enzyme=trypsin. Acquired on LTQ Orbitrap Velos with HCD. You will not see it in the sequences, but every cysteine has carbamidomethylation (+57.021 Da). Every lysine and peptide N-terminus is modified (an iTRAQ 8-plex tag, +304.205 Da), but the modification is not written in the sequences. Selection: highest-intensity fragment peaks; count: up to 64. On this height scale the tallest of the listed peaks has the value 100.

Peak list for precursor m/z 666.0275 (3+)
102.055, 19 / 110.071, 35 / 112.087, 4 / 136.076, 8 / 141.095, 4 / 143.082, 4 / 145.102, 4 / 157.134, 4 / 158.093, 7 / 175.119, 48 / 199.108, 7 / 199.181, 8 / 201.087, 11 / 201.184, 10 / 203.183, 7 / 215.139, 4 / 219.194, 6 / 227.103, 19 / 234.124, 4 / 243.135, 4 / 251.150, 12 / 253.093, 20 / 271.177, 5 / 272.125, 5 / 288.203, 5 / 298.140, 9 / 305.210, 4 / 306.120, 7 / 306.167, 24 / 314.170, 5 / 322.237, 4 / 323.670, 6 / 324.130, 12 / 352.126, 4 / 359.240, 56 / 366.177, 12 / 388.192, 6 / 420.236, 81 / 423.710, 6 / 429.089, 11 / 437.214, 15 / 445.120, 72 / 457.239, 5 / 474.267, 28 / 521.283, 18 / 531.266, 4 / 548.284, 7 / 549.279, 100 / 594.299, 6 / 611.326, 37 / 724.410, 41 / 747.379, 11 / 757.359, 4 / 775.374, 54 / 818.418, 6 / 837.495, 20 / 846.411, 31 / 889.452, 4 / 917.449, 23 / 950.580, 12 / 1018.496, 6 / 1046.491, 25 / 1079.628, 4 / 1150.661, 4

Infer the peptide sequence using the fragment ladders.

Precursor m/z 666.0275, charge 3+, neutral mass 1995.061 Da.

y ladder as read from the C-terminus, with water plus a proton (19.018) as the base:
y1 175.119: +156.101 = R
y2 288.203: +113.084 = L/I
y3 359.240: +71.037 = A
y4 474.267: +115.027 = D
y5 611.326: +137.059 = H
y6 724.410: +113.084 = L/I
y7 837.495: +113.085 = L/I
y8 950.580: +113.085 = L/I
y9 1079.628: +129.048 = E
y10 1150.661: +71.033 = A
Interval from the last y ion to the full peptide (MH+): 845.41 = residues not identified by this step

The b ions, taken from the N-terminus, build up from a proton (1.007):
b1 420.236: +419.229 = D with the terminal +304.21
b2 549.279: +129.043 = E
b4 775.374: +226.095 = a gap that fits E + P (order open)
b5 846.411: +71.037 = A
b6 917.449: +71.038 = A
b7 1046.491: +129.042 = E

From these steps alone: DE[226.095]AAELLLHDALR. Each L may be isoleucine.

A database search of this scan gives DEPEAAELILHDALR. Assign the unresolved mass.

226.095 = PE (calculated 226.095)
The whole peptide comes to 1995.058 Da, against 1995.061 measured.

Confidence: firm
Annotated peaks: {"y1": 175.119, "y2": 288.203, "y3": 359.240, "y4": 474.267, "y5": 611.326, "y5^2": 306.167, "y6": 724.410, "y7": 837.495, "y8": 950.580, "y9": 1079.628, "y10": 1150.661, "b1": 420.236, "b2": 549.279, "b4": 775.374, "b5": 846.411, "b6": 917.449, "b7": 1046.491, "y1-NH3": 158.093, "y2-NH3": 271.177, "y4-NH3": 457.239, "y5-NH3": 594.299, "b2-H2O": 531.266, "a2": 521.283, "a4": 747.379, "a5": 818.418, "a6": 889.452, "a7": 1018.496, "int(AA)": 143.082, "int(EP-CO)": 199.108, "int(EA)": 201.087, "int(EL-CO)": 215.139, "int(EP)": 227.103, "int(EL)": 243.135, "int(LH)": 251.150, "int(HD)": 253.093, "int(EAA)": 272.125, "int(PEA)": 298.140, "int(AEL)": 314.170, "int(HDA)": 324.130, "int(LHD)": 366.177, "int(LHDA)": 437.214, "immonium E": 102.055, "immonium H": 110.071, "immonium R-NH3": 112.087, "intact tag": 305.210}